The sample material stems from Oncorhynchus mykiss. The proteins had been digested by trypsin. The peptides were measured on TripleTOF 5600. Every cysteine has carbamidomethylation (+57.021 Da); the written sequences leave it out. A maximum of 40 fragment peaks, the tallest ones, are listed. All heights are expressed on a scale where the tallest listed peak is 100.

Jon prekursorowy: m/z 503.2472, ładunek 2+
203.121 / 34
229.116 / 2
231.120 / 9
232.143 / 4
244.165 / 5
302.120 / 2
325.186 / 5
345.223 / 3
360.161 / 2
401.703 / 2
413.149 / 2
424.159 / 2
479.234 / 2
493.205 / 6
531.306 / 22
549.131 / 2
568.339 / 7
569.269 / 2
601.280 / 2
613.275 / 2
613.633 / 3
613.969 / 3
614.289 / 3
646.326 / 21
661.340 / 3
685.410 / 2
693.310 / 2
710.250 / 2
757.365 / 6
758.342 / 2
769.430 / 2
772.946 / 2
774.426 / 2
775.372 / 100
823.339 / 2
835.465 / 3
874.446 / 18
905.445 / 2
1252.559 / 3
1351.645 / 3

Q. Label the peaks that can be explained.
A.
mz,ion
203.121,a2
231.120,b2
232.143,y2
345.223,y3
360.161,b3
531.306,y4
646.326,y5
757.365,y6-H2O
758.342,y6-NH3
775.372,y6
874.446,y7

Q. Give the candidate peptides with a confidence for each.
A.
1. MVEDWLGR (confidence 0.99)